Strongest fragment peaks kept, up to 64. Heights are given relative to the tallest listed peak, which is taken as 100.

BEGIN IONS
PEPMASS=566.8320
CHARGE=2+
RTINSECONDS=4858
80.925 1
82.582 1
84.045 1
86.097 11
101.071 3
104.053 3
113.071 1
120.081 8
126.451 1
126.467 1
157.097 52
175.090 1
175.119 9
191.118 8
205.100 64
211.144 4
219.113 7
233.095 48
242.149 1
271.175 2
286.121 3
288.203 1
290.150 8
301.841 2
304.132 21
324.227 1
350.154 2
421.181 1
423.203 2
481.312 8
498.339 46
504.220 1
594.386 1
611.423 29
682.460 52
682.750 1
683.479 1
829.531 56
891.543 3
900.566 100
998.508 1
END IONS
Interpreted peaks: 175.12 (y1), 288.20 (y2), 498.34 (y4), 611.42 (y5), 682.46 (y6), 829.53 (y7), 900.57 (y8), 233.10 (b2), 304.13 (b3), 271.18 (y2-NH3), 481.31 (y4-NH3), 286.12 (b3-H2O), 205.10 (a2), 191.12 (AF-CO internal), 211.14 (LP internal), 219.11 (AF internal), 290.15 (AFA internal), 324.23 (LPL internal), 350.15 (MAF internal), 86.10 (imm(L/I)), 104.05 (imm(M)), 120.08 (imm(F))
Leading candidate: TMAFALPLLR (prob. 99%)
Modified residues: none | Molecular formula: C53H89N13O12S | Precursor error: +1.8 ppm | Intensity explained: 86% | Bond coverage: 7 of 9 | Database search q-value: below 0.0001 | Source protein: RNA helicase (SMACR_04353, A0A8S9A488) | Protein's organism: Sordaria macrospora | Precursor neutral mass: 1131.649 Da | Stretches of unproven order: T1-M2, P7-L8

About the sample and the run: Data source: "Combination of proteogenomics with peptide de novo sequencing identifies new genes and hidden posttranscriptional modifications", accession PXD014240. Sample from Sordaria macrospora. Experimental condition: strain: R19027 (wild type); genotype: wild type; genome: PRJNA391581; material: mycelium; time: 7 days; medium: BMM liquid medium; method: trypsin digestion, pH 8. Proteins were proteolysed with trypsin.